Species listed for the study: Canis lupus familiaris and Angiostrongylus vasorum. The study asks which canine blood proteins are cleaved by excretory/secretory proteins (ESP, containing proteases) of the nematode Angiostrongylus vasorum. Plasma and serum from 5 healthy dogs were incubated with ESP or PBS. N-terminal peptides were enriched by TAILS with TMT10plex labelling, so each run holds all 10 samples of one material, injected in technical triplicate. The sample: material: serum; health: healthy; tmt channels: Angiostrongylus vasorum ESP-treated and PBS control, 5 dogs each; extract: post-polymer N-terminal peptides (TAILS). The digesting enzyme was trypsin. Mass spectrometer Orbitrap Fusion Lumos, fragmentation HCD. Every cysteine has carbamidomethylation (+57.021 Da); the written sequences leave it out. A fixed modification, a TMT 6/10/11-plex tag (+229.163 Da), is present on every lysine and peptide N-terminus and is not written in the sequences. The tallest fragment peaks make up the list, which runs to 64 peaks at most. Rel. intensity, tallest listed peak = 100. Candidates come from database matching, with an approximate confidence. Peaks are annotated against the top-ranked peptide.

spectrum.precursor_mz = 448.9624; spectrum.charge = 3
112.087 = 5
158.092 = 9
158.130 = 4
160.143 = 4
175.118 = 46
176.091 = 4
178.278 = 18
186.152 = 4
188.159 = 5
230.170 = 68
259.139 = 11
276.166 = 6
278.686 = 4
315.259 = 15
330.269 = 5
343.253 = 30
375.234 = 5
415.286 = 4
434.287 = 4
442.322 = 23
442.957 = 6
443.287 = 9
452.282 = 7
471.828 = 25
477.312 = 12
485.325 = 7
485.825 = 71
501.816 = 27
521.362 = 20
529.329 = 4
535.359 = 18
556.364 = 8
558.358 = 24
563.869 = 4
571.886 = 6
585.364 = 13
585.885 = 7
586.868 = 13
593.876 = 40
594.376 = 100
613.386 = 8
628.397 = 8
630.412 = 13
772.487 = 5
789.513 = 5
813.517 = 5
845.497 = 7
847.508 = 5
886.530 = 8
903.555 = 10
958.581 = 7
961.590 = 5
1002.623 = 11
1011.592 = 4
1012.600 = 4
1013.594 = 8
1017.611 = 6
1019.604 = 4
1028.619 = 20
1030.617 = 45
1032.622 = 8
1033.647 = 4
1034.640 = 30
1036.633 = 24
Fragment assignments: 485.825 = b5²⁺; 230.170 = intact tag; 175.118 = y1; 343.253 = b1; 501.816 = y7²⁺; 442.322 = b2; 535.359 = b6²⁺; 315.259 = a1; 477.312 = b5-NH3²⁺; 1002.623 = y7; 259.139 = y2-NH3; 903.555 = y6; 158.092 = y1-NH3; 443.287 = p-NH3³⁺; 556.364 = b3; 613.386 = b4; 886.530 = y6-NH3; 628.397 = internal-VNGK; 585.885 = b7²⁺; 452.282 = y6²⁺; 276.166 = y2; 442.957 = p-H2O³⁺; 789.513 = y5; 375.234 = y3; 772.487 = y5-NH3; 112.087 = imm R-NH3; 529.329 = internal-NGK
Call: LVNGKVTR
Chance of being right: 99%
Other contenders: none
Mods: only the fixed ones
Mass error: -0.1 ppm
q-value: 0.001
Source protein: Vitamin K-dependent protein C (PROC, Q28278)
Position in protein: 211-218
Observed mass: 1343.865 Da
Order not shown by the fragments: none